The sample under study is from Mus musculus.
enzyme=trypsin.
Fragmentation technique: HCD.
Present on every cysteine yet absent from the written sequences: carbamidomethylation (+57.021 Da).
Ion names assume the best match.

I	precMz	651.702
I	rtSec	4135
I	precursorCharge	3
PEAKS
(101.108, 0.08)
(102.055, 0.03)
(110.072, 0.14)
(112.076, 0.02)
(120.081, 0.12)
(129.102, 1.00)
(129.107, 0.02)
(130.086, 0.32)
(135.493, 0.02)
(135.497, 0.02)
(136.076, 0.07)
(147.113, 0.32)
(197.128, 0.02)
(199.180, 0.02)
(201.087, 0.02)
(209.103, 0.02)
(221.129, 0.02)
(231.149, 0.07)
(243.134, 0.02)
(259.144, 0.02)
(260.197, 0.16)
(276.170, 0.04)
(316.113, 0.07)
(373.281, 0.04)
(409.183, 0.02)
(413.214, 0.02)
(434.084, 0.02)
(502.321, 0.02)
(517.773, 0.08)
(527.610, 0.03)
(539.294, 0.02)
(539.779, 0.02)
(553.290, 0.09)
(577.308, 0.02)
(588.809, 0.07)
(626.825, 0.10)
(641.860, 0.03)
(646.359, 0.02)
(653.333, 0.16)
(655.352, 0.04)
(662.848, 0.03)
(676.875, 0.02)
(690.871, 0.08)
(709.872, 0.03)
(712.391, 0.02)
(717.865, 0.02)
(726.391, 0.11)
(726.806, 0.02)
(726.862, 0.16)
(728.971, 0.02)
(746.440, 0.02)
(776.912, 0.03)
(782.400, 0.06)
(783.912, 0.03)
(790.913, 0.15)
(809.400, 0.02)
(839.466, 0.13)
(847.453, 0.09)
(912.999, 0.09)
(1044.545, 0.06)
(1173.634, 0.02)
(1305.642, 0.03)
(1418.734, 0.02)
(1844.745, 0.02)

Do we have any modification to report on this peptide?
No, there is none to report.

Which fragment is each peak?
y1 +K 147.113, y2 +I 260.197, y3 +L 373.281, y4 +E 502.321, y13^2+ 746.440, y15^2+ +GE 839.466, y16^2+ +F 912.999, b2 +KF 276.170, b11^2+ 655.352, b12^2+ +A 690.871, b13^2+ +A 726.391, b14^2+ +E 790.913, b15^2+ +L 847.453, y1-H2O 129.102, y1-NH3 130.086, b2-NH3 259.144, b14-NH3^2+ 782.400, a1 101.108, internal AE 201.087, internal HA 209.103, internal EI 243.134, internal GEE 316.113, internal HAAE 409.183, E immonium 102.055, H immonium 110.072, F immonium 120.081

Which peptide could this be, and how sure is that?
1) KFGEEIARLQHAAELIK (0.99)

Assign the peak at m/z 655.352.
m/z 655.352 is b11^2+: the first 11 residues (KFGEEIARLQH), charge 2+.

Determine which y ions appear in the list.
y1, y2, y3, y4, y13, y15 and y16.

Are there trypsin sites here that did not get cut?
The chain stayed uncut after K1 and R8, which makes 2.

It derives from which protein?
Programmed cell death 6-interacting protein (Pdcd6ip, Q9WU78), residues 269 to 285.